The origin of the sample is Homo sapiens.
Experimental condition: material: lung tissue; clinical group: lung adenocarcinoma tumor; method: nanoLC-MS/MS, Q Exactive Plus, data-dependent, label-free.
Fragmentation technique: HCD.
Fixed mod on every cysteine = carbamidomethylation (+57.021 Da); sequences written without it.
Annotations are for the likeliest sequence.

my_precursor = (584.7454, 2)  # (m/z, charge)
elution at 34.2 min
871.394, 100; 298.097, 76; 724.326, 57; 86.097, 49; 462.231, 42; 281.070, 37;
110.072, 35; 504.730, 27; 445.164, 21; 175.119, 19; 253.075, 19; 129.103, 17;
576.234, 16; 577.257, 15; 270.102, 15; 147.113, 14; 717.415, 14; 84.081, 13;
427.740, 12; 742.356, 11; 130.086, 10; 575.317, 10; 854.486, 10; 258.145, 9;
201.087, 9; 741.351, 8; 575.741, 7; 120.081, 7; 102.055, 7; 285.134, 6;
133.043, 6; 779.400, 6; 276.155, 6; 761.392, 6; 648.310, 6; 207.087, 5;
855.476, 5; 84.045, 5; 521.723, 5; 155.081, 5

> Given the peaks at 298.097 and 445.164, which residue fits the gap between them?
The difference is 147.067, which corresponds to phenylalanine (F), residue mass 147.068.

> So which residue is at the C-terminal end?
Arginine, R.

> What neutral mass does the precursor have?
With 1.00728 as the proton mass, (m/z − 1.00728) × 2 = 1167.476 Da.

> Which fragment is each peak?
immonium E-H2O 84.045, immonium E 102.055, immonium H 110.072, immonium F 120.081, a1 133.043, y1 175.119, a2 270.102, int. HF 285.134, b2 298.097, b3 445.164, y4 462.231, y8 2+ 504.730, parent-H2O 2+ 575.741, parent-NH3 2+ 576.234, y5 577.257, y6 724.326, y7 871.394

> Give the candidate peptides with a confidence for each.
* CHFFN[Deamidated]GTER (confidence 0.99)

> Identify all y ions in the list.
y1, y4, y5, y6, y7 and y8.

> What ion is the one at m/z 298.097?
m/z: 298.097 | Ion: b2 | Description: the first 2 residues (CH), charge 1+

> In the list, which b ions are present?
b2 and b3.